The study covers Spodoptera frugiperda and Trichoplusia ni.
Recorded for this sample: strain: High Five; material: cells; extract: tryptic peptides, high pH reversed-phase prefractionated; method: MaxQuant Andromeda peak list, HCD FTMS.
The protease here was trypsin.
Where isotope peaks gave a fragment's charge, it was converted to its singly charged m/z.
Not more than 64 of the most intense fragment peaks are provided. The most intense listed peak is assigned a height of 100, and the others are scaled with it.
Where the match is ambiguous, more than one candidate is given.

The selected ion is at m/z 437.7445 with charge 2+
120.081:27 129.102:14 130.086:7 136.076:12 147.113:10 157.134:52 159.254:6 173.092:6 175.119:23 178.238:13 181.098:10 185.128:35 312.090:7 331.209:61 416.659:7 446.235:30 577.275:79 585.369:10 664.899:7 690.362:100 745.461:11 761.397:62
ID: LALMN[Deamidated]GVR, 85%; IALMQNGK, 10%
Modified residues: deamidation on N5; Molecular formula: C37H67N11O11S; Calculated mass: 873.4742 Da; Precursor mass error: +0.3 ppm; Cleavages seen: 6 of 7
Peak assignments (best match): 690.36 -> y6, 577.28 -> y5, 761.40 -> y7, 331.21 -> y3, 157.13 -> a2, 185.13 -> b2, 446.24 -> y4, 175.12 -> y1